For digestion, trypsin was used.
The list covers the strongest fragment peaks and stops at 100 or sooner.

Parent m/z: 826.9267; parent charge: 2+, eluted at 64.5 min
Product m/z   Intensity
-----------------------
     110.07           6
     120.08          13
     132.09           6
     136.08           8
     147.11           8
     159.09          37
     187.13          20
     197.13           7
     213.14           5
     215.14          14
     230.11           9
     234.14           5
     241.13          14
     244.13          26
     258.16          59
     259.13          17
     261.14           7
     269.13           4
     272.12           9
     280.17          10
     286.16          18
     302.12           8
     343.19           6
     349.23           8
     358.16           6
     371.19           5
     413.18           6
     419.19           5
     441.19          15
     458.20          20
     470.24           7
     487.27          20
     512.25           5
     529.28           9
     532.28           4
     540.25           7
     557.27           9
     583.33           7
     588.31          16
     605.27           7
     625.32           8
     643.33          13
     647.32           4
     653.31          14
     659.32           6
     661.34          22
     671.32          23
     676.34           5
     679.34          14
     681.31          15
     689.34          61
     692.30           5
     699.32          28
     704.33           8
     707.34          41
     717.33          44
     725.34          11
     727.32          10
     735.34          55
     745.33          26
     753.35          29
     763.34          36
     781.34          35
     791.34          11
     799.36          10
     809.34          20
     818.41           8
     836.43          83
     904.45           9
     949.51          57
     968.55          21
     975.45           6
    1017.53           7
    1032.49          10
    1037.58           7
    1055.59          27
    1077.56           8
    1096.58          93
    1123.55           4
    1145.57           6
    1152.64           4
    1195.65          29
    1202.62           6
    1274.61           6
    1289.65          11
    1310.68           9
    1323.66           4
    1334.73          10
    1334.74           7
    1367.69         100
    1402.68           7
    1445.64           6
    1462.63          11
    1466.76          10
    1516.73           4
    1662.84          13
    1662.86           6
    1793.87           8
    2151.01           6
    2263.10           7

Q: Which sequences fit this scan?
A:
1. WVGDVFIFTTPTNR, 0.99

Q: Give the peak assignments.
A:
487.27 → y(4)
588.31 → y(5)
836.43 → y(7)
949.51 → y(8)
1096.58 → y(9)
1195.65 → y(10)
1310.68 → y(11)
1367.69 → y(12)
1466.76 → y(13)
286.16 → b(2)
458.20 → b(4)
557.27 → b(5)
704.33 → b(6)
470.24 → y(4)-NH3
647.32 → y(11)-NH3++
258.16 → a(2)
529.28 → a(5)
676.34 → a(6)
818.41 → parent-NH3++
272.12 → VGD internal
371.19 → VGDV internal
419.19 → GDVF internal
120.08 → imm(F)
159.09 → imm(W)

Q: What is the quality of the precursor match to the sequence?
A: The calculated value is m/z 826.9252, and the resulting error is +1.8 ppm.

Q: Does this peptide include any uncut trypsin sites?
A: No missed cleavages.